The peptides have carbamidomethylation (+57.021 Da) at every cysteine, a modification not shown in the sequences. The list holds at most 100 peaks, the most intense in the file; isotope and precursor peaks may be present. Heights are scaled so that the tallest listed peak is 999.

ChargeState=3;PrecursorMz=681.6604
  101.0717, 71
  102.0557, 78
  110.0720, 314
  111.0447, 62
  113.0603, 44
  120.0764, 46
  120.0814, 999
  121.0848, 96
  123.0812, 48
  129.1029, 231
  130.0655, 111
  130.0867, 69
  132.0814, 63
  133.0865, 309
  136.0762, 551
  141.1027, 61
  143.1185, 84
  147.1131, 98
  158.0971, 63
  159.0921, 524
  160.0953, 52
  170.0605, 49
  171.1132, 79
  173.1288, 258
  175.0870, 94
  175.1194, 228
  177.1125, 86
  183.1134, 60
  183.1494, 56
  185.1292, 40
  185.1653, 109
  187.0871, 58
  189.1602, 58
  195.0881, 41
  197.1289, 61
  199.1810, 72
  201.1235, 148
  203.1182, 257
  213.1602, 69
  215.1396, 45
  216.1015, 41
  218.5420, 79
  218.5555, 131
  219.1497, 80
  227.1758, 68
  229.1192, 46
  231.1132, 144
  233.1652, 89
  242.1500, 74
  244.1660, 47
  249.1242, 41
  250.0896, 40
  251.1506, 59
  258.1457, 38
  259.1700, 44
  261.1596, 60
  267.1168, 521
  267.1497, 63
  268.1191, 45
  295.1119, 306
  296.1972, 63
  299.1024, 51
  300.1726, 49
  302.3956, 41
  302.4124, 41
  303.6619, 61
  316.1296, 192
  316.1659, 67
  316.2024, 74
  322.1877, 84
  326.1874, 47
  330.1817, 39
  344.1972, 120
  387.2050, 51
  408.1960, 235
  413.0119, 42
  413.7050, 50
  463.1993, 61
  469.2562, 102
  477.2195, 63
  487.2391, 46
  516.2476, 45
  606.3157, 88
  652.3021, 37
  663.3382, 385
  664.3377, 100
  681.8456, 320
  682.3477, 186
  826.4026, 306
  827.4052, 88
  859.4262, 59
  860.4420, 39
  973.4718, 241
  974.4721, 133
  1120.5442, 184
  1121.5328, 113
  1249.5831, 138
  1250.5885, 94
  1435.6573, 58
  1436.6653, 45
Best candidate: M(ox)FISLWEFFYGHFFR (confident)
Error: +2.2 ppm
Bonds covered: 12 of 14
What each peak is: 102.0557 immonium E, 110.0720 immonium H, 120.0814 immonium F, 121.0848 immonium F isotope, 136.0762 immonium Y, 159.0921 immonium W, 160.0953 immonium W isotope, 173.1288 int. IS-CO, 175.1194 y1, 183.1134 int. IS-H2O, 195.0881 int. GH, 201.1235 int. IS, 231.1132 b2-CH4SO, 233.1652 int. FI-CO, 261.1596 int. FI, 267.1168 a2, 268.1191 a2 isotope, 295.1119 b2, 300.1726 int. LW, 303.6619 y4 2+, 316.1296 int. WE, 322.1877 y2, 344.1972 b3-CH4SO, 387.2050 int. SLW, 408.1960 b3, 413.7050 y6 2+, 463.1993 int. WEF, 469.2562 y3, 477.2195 b4-H2O, 487.2391 y7 2+, 516.2476 int. SLWE, 606.3157 y4, 663.3382 y5, 664.3377 y5 isotope, 826.4026 y6, 827.4052 y6 isotope, 973.4718 y7, 974.4721 y7 isotope, 1120.5442 y8, 1249.5831 y9, 1250.5885 y9 isotope, 1435.6573 y10, 1436.6653 y10 isotope

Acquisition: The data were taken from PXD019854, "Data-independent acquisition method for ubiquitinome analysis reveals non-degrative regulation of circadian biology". The biological material was derived from Homo sapiens. Conditions of this sample: strain: U2OS; material: cells; treatment: MG132 (proteasome inhibitor); dose: 10 µM; time: 4 h; medium: DMEM with 10% fetal bovine serum; extract: diGly (K-ε-GG) antibody enrichment; fraction: pool P1. Cleaved with trypsin. How were the spectra acquired? On Q Exactive, using HCD.